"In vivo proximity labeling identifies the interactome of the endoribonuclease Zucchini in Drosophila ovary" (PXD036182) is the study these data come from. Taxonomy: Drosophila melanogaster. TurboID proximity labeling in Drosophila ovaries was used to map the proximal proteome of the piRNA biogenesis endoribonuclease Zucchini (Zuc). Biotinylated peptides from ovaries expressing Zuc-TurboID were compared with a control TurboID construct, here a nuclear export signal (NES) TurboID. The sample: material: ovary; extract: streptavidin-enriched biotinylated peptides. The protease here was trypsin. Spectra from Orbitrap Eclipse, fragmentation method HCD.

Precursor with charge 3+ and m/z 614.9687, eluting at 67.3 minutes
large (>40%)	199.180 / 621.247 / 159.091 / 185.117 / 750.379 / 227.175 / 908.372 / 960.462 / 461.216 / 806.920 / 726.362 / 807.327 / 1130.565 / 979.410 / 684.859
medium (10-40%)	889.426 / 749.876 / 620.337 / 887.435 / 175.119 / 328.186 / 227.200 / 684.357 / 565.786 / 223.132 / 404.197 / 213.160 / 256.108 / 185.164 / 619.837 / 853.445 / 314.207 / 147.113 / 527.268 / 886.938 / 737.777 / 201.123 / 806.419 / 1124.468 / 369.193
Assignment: LIVLDFYATWC[+57.0215]GPC[+57.0215]K
Probability correct: 99%
Other possibilities: -
Modified residues: carbamidomethylation on C11 and carbamidomethylation on C14; Elemental formula: C86H127N19O22S2; Mass error: -0.1 ppm; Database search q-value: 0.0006; From protein: Thioredoxin-1 (dhd, P47938); Residues: 21-35; Protein's organism: Drosophila melanogaster; Observed mass: 1841.884 Da; Stretches of unproven order: V3-Y7, P13-C14
Peak assignments:
a2	199.180
y5	621.247
W immonium	159.091
b2	227.175
y7	908.372
y4	461.216
y6	807.327
y8	979.410
internal VLD	328.186
y3	404.197
y1	147.113
y9-H2O	1124.468